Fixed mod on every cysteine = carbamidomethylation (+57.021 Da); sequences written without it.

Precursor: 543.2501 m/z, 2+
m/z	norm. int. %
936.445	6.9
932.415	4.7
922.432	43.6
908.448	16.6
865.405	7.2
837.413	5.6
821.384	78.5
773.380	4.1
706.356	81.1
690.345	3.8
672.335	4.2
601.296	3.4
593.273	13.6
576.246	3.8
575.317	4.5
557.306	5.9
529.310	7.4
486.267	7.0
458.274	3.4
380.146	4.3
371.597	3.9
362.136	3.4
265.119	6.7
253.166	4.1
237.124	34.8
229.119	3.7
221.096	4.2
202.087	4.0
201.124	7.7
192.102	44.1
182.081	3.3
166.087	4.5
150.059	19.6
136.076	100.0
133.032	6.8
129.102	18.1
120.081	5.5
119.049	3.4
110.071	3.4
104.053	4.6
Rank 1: YTDIRESAM
How sure: almost certain, 99%
Elemental formula: C45H72N12O17S
Calculated monoisotopic mass: 1084.4859 Da
Precursor mass error: -0.2 ppm
Intensity explained: 76%
Backbone bonds with an ion: 6 of 8
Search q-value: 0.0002
Protein's organism: Caenorhabditis elegans
Measured neutral mass: 1084.486 Da
Order taken from the database: R5-S7
Annotation:
y1 150.059
y2 221.096
y5 593.273
y6 706.356
y7 821.384
y8 922.432
b2 265.119
b3 380.146
b7 865.405
b8 936.445
y5-NH3 576.246
b3-H2O 362.136
a2 237.124
a7 837.413
a8 908.448
DI-CO internal 201.124
DI internal 229.119
TDIR internal 486.267
M immonium 104.053
Y immonium 136.076

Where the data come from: The sample was sourced from Caenorhabditis elegans. Sample details: strain: syp-4::ha(ie29); gfp::cosa-1(meIs8); genotype: HA-tagged SYP-4, GFP-tagged COSA-1; material: meiotic nuclei from germline; time: young adult (48 hours after L1); medium: peptone-enriched nematode growth medium with E. coli OP50; treatment: bait: anti-HA antibody (SYP-4::HA); extract: anti-HA immunoprecipitation, in-gel digestion. Protein digestion was performed with chymotrypsin.